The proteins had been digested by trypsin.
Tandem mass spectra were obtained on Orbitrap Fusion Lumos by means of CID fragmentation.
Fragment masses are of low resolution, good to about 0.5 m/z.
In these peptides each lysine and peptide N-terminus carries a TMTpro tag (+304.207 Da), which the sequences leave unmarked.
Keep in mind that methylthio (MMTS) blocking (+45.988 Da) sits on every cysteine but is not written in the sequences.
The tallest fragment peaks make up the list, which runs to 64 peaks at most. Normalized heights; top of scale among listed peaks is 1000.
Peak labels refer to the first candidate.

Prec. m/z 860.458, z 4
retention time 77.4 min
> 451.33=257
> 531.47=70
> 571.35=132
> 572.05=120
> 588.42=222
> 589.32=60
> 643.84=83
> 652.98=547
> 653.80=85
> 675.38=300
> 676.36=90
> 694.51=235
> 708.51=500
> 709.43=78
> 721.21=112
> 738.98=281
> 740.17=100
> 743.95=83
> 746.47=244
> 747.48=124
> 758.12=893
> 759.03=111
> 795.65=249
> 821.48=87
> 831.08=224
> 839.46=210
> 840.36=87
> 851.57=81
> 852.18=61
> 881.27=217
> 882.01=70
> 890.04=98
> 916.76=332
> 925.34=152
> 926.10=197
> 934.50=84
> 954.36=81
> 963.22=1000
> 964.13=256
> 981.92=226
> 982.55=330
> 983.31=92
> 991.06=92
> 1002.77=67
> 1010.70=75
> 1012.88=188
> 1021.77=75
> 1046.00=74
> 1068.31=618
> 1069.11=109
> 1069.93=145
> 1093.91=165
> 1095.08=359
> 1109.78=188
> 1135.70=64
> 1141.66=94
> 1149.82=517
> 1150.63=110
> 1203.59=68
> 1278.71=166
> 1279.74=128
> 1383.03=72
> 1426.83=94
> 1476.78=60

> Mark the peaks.
451.33 = y1; 588.42 = y2; 675.38 = y3; 746.47 = y4; 1141.66 = y8; 652.98 = y9^2; 1476.78 = y11; 738.98 = y11^2; 795.65 = y12^2; 963.22 = y15^2; 1012.88 = y16^2; 721.21 = y17^3; 1109.78 = y18^2; 1002.77 = y27^3; 821.48 = b6; 934.50 = b7; 1278.71 = b11; 708.51 = b12^2; 758.12 = b13^2; 839.46 = b14^2; 890.04 = b15^2; 981.92 = b17^2; 1010.70 = b18^2; 1068.31 = b19^2; 1149.82 = b20^2; 1383.03 = b25^2; 1203.59 = b10-18; 916.76 = b16-18^2; 571.35 = y2-17 or y8^2; 589.32 = y2 iso1; 676.36 = y3 iso1; 747.48 = y4 iso1; 1279.74 = b11 iso1

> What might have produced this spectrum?
EAASSALSSLGHVYTAIGDYPNALASHK
Estimated probability: 0.99

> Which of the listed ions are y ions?
y1, y2, y3, y4, y8, y9, y11, y12, y15, y16, y17, y18 and y27.

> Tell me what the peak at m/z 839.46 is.
The signal at m/z 839.46 is annotated b14^2: the first 14 residues (EAASSALSSLGHVY), charge 2+.

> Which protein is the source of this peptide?
Tetratricopeptide repeat protein 28 (TTC28, Q96AY4), residues 311 to 338.

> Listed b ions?
b6, b7, b11, b12, b13, b14, b15, b17, b18, b19, b20 and b25.